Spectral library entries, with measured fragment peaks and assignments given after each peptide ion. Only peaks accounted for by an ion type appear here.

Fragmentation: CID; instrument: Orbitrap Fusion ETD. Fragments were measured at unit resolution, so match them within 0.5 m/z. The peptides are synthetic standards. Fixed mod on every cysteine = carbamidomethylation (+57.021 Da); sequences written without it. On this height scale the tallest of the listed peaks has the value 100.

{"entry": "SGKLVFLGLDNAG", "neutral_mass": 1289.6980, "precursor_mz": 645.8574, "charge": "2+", "data": [[376.20, 10.2, "y4"], [386.28, 8.4, "b4"], [457.36, 4.2, "a5"], [467.33, 3.7, "b5-H2O"], [471.26, 16.7, "y5-H2O"], [485.37, 91.8, "b5"], [486.36, 17.6, "b5 isotope"], [489.27, 5.4, "y5"], [528.33, 4.0, "y6-H2O"], [529.27, 7.8, "y6-NH3"], [546.27, 52.0, "y6"], [547.25, 9.9, "y6 isotope"], [572.96, 10.6, "b11 2+"], [608.32, 51.6, "b12 2+"], [614.50, 4.4, "b6-H2O"], [632.41, 43.6, "b6"], [633.45, 12.9, "b6 isotope"], [636.65, 21.8, "prec-H2O 2+"], [659.32, 32.3, "y7"], [660.30, 10.5, "y7 isotope"], [745.48, 84.3, "b7"], [746.47, 29.1, "b7 isotope"], [789.49, 4.6, "y8-NH3"], [802.54, 8.3, "b8"], [806.42, 100.0, "y8"], [807.41, 34.5, "y8 isotope"], [905.40, 7.1, "y9"], [915.53, 33.6, "b9"], [916.56, 15.0, "b9 isotope"], [1018.56, 5.1, "y10"], [1030.56, 12.4, "b10"], [1031.58, 7.1, "b10 isotope"], [1144.59, 4.2, "b11"]]}
Reliability: high

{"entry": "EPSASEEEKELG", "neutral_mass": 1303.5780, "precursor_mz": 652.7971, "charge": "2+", "data": [[367.15, 7.9, "b4-H2O"], [446.29, 7.1, "y4"], [454.18, 4.9, "b5-H2O"], [549.86, 36.8, "b10-H2O 2+"], [575.38, 7.3, "y5"], [601.47, 9.6, "b6"], [606.41, 23.5, "b11-H2O 2+"], [615.47, 25.6, "b11 2+"], [643.59, 41.9, "prec-H2O 2+"], [704.36, 7.6, "y6"], [712.25, 5.2, "b7-H2O"], [730.26, 4.2, "b7"], [833.42, 8.3, "y7"], [841.30, 6.5, "b8-H2O"], [842.29, 3.2, "b8-H2O isotope"], [920.45, 8.3, "y8"], [969.39, 7.7, "b9-H2O"], [987.43, 4.9, "b9"], [1098.43, 100.0, "b10-H2O"], [1099.41, 41.2, "b10-H2O isotope"], [1116.52, 4.2, "b10"]]}
Reliability: high